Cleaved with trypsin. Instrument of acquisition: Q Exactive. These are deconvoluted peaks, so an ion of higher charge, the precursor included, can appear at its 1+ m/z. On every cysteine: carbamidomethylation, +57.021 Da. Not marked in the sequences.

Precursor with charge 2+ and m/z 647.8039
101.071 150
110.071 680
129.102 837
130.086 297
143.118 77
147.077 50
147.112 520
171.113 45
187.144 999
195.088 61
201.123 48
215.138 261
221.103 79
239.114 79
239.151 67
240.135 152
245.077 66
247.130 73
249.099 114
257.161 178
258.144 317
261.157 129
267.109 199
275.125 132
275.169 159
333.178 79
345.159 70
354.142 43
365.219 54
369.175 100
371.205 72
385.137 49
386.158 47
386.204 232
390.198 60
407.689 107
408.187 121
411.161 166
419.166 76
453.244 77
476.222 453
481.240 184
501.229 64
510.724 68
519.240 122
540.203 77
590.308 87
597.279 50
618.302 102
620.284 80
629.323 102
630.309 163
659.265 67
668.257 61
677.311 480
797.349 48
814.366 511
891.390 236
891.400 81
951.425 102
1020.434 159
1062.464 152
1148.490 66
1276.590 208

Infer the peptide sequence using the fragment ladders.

From precursor m/z 647.8039 and charge 2+, the neutral mass comes to 1293.593 Da.

y series, reading in from the C-terminus, initial value water plus a proton (19.018):
y1 147.112: +128.094 = K
y2 275.169: +128.057 = Q
y4 519.240: +244.071 = a mass that would fit D + E, or M(+15.99) + P
y5 620.284: +101.044 = T
y6 677.311: +57.027 = G
y7 814.366: +137.055 = H
y8 951.425: +137.059 = H
Intact peptide (MH+) less the final y ion: 343.18 = a stretch of undetermined residues

b ladder (N-terminus first), start = proton (1.007):
b2 215.138: +214.131 = a mass that would fit L/I + T
b4 481.240: +266.102 = a mass that would fit E + H
b5 618.302: +137.062 = H
b(n) 891.400: +273.098 = a mass that would fit C(+57.02) + L/I, or S + W
b(n) 1020.434: +129.034 = E
b(n) 1148.490: +128.056 = Q
From the final b ion to the whole peptide (MH+ minus water): 128.10 = K

Between the cleavages of b 215.138 and y 951.425, by the precursor mass: 129.04 = E
Between the cleavages of b 891.400 and y 519.240, by the precursor mass: 115.03 = D

Putting the steps together: <214.131>EHHGTDEQK. This is not a full sequence.

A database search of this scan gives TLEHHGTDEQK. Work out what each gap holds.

The gap of 214.131 is TL, calculated 214.132.
Whole peptide: calculated 1293.595 Da, measured 1293.593.

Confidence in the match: 99%
Peak labels: imm. Q at 101.07, imm. H at 110.07, y1-18 at 129.10, y1-17 at 130.09, y1 at 147.11, a2 at 187.14, int HG at 195.09, b2 at 215.14, int EH-28 at 239.11, int DE at 245.08, int HH-28 at 247.13, int EH-18 at 249.10, y2-18 at 257.16, y2-17 at 258.14, int EH at 267.11, int HH at 275.13, y2 at 275.17, y3-18 at 386.20, y7(2+) at 407.69, int HGTD at 411.16, a4 at 453.24, y8(2+) at 476.22, b4 at 481.24, y4-18 at 501.23, b9(2+) at 510.72, y4 at 519.24, y10(2+) at 597.28, b5 at 618.30, y5 at 620.28, y6 at 677.31, y7-17 at 797.35, y7 at 814.37, b8 at 891.40, y8 at 951.43, b9 at 1020.43, y9-18 at 1062.46, b10 at 1148.49